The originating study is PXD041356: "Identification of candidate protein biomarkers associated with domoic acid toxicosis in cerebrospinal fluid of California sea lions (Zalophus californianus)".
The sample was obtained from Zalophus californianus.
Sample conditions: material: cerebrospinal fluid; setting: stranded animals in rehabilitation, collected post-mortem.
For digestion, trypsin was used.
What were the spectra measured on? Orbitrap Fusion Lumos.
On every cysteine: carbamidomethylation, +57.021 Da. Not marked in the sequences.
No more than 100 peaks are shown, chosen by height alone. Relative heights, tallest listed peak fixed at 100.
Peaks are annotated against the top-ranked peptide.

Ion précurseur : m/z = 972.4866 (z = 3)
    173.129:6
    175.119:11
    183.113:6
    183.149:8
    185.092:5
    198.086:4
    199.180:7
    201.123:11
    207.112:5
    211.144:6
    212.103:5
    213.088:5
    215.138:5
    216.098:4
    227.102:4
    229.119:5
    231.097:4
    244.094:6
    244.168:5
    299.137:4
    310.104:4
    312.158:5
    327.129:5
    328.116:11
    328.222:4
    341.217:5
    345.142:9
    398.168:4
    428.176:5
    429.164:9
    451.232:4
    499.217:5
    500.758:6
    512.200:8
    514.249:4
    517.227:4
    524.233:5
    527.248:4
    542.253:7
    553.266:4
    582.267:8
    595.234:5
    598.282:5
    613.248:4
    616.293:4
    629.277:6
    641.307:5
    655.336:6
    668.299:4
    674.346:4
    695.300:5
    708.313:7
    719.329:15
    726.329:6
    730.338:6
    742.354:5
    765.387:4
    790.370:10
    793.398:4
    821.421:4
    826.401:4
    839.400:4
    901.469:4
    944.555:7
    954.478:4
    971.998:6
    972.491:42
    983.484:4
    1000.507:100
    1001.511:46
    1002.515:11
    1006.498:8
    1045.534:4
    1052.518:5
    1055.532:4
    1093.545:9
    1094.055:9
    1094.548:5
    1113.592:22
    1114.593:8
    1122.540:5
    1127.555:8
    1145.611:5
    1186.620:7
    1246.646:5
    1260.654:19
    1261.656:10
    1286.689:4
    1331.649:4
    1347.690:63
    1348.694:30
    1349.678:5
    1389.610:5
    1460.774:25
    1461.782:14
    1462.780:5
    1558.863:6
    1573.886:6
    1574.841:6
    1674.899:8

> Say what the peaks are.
{"175.119": "y(1)", "451.232": "y(3)", "582.267": "y(4)", "719.329": "y(5)", "790.370": "y(6)", "1000.507": "y(8)", "500.758": "y(8)++", "1113.592": "y(9)", "1260.654": "y(10)", "1347.690": "y(11)", "674.346": "y(11)++", "1460.774": "y(12)", "1674.899": "y(14)", "1093.545": "y(19)++", "201.123": "b(2)", "616.293": "b(6)", "730.338": "b(7)", "983.484": "y(8)-NH3", "183.113": "b(2)-H2O", "312.158": "b(3)-H2O", "527.248": "b(5)-H2O", "598.282": "b(6)-H2O", "173.129": "a(2)", "183.149": "int. LP-CO", "185.092": "int. PS", "198.086": "int. NT-H2O", "211.144": "int. LP", "212.103": "int. NP", "213.088": "int. PD", "215.138": "int. TL", "216.098": "int. NT", "231.097": "int. TE", "244.094": "int. EN", "299.137": "int. NPS", "327.129": "int. TEN-H2O", "328.116": "int. PDD", "328.222": "int. TLI", "345.142": "int. TEN", "429.164": "int. PDDT", "512.200": "int. PSPDD", "613.248": "int. PSPDDT", "1001.511": "y(8) M+1", "1002.515": "y(8) M+2", "1094.055": "y(19)++ M+1", "1094.548": "y(19)++ M+2", "1114.593": "y(9) M+1", "1261.656": "y(10) M+1", "1348.694": "y(11) M+1", "1461.782": "y(12) M+1", "1462.780": "y(12) M+2"}

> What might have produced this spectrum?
{"VTENTANPSPDDTLISFLPLAHMFER": "99%"}

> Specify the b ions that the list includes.
b2, b6 and b7.

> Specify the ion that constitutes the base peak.
m/z 1000.507 = y(8); the last 8 residues (PLAHMFER), charge 1+.

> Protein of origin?
Long-chain-fatty-acid--CoA ligase (ACSL1, A0A6J2DHB3), residues 303 to 328.